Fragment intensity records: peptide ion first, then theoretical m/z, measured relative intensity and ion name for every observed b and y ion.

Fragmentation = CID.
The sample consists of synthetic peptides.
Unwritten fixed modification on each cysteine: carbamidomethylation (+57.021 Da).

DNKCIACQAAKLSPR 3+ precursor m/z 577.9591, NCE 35
272.172 [4] "y2"
336.214 [2] "y6 2+"
358.172 [4] "b3"
359.204 [11] "y3"
371.732 [4] "y7 2+"
431.681 [2] "b7 2+"
435.761 [4] "y8 2+"
472.288 [22] "y4"
495.710 [11] "b8 2+"
515.777 [13] "y9 2+"
518.203 [11] "b4"
531.229 [4] "b9 2+"
551.295 [43] "y10 2+"
566.747 [20] "b10 2+"
600.383 [13] "y5"
607.837 [33] "y11 2+"
630.795 [4] "b11 2+"
631.287 [9] "b5"
671.420 [15] "y6"
687.853 [100] "y12 2+"
702.324 [4] "b6"
742.457 [11] "y7"
751.900 [26] "y13 2+"
779.379 [2] "b14 2+"
870.516 [4] "y8"
1101.583 [2] "y10"

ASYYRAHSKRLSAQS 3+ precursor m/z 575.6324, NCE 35
425.204 [25] "b7 2+"
438.749 [19] "y8 2+"
468.720 [12] "b8 2+"
505.262 [9] "y5"
507.278 [3] "y9 2+"
532.767 [9] "b9 2+"
542.797 [6] "y10 2+"
610.818 [9] "b10 2+"
620.847 [9] "y11 2+"
641.304 [6] "b5"
661.363 [6] "y6"
667.360 [12] "b11 2+"
702.379 [44] "y12 2+"
710.876 [12] "b12 2+"
712.341 [6] "b6"
746.394 [62] "b13 2+"
783.910 [100] "y13 2+"
789.458 [9] "y7"
810.424 [72] "b14 2+"
827.426 [19] "y14 2+"
849.400 [16] "b7"
876.490 [16] "y8"

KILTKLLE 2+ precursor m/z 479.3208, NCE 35
148.060 [5] "y1"
242.186 [10] "b2"
261.145 [11] "y2"
349.252 [2] "b6 2+"
355.270 [12] "b3"
374.229 [3] "y3"
405.794 [24] "b7 2+"
415.273 [2] "y7 2+"
456.318 [28] "b4"
502.324 [7] "y4"
584.413 [10] "b5"
603.371 [31] "y5"
697.497 [13] "b6"
716.455 [100] "y6"
810.581 [12] "b7"
829.539 [66] "y7"

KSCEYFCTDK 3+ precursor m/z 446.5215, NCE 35
147.113 [5] "y1"
182.097 [3] "y3 2+"
216.134 [3] "b2"
253.107 [5] "b4 2+"
262.140 [23] "y2"
334.639 [29] "b5 2+"
335.647 [49] "y5 2+"
363.187 [30] "y3"
376.165 [15] "b3"
408.173 [59] "b6 2+"
417.179 [23] "y6 2+"
481.700 [5] "y7 2+"
488.189 [49] "b7 2+"
505.208 [55] "b4"
523.218 [100] "y4"
538.712 [11] "b8 2+"
561.715 [10] "y8 2+"
596.226 [14] "b9 2+"
605.231 [11] "y9 2+"
668.271 [67] "b5"
670.286 [69] "y5"
815.339 [8] "b6"
833.350 [5] "y6"

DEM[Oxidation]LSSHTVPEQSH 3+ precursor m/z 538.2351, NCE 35
156.077 [4] "y1"
243.109 [2] "y2"
245.077 [5] "b2"
299.135 [31] "y5 2+"
371.167 [2] "y3"
392.112 [6] "b3"
399.193 [4] "y7 2+"
408.663 [2] "b7 2+"
459.187 [16] "b8 2+"
467.723 [10] "y8 2+"
500.210 [21] "y4"
505.196 [13] "b4"
508.721 [43] "b9 2+"
511.239 [27] "y9 2+"
554.755 [9] "y10 2+"
557.248 [3] "b10 2+"
592.228 [4] "b5"
597.263 [100] "y5"
611.297 [12] "y11 2+"
621.769 [3] "b11 2+"
679.260 [5] "b6"
684.814 [36] "y12 2+"
685.798 [10] "b12 2+"
696.331 [3] "y6"
729.314 [6] "b13 2+"
749.336 [3] "y13 2+"
797.379 [2] "y7"
816.319 [1] "b7"
917.367 [6] "b8"
1016.435 [12] "b9"

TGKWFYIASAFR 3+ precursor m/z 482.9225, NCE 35
159.076 [3] "b2"
175.119 [6] "y1"
237.129 [2] "b4 2+"
240.632 [2] "y4 2+"
276.150 [16] "y5 2+"
287.171 [16] "b3"
310.663 [3] "b5 2+"
322.187 [17] "y2"
332.692 [14] "y6 2+"
392.195 [31] "b6 2+"
393.224 [29] "y3"
414.224 [8] "y7 2+"
448.737 [75] "b7 2+"
473.251 [20] "b4"
527.771 [11] "b9 2+"
551.294 [100] "y5"
563.290 [8] "b10 2+"
580.798 [3] "y9 2+"
620.319 [7] "b5"
636.824 [4] "b11 2+"
644.846 [5] "y10 2+"
664.378 [17] "y6"
673.356 [3] "y11 2+"
783.382 [37] "b6"
896.466 [12] "b7"
967.504 [1] "b8"

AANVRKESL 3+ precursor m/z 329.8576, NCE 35
143.081 [7] "b2"
366.224 [3] "y6 2+"
423.246 [100] "y7 2+"
428.735 [2] "b8 2+"
458.764 [68] "y8 2+"

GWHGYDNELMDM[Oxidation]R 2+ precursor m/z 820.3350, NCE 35
322.154 [20] "y2"
358.643 [1] "b6 2+"
381.167 [12] "b3"
437.181 [4] "y3"
438.188 [6] "b4"
568.222 [8] "y4"
601.252 [8] "b5"
602.248 [2] "b10 2+"
630.255 [1] "y10 2+"
681.306 [11] "y5"
698.785 [100] "y11 2+"
716.279 [17] "b6"
791.824 [6] "y12 2+"
830.322 [1] "b7"
924.391 [21] "y7"
959.364 [6] "b8"
1039.418 [15] "y8"
1072.448 [10] "b9"
1202.482 [13] "y9"
1203.489 [12] "b10"
1259.503 [50] "y10"
1318.516 [36] "b11"
1396.562 [2] "y11"
1465.551 [3] "b12"

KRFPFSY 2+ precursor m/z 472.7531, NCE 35
182.081 [56] "y1"
265.166 [6] "b4 2+"
269.113 [84] "y2"
285.203 [24] "b2"
338.700 [31] "b5 2+"
382.216 [86] "b6 2+"
416.182 [14] "y3"
432.272 [32] "b3"
513.234 [20] "y4"
529.325 [9] "b4"
660.303 [51] "y5"
676.393 [100] "b5"
763.425 [18] "b6"
816.404 [22] "y6"

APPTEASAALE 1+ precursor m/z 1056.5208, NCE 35
496.240 [17] "b5"
567.277 [8] "b6"
654.309 [9] "b7"
725.346 [29] "b8"
796.384 [55] "b9"
888.431 [6] "y9"
909.468 [100] "b10"
985.484 [6] "y10"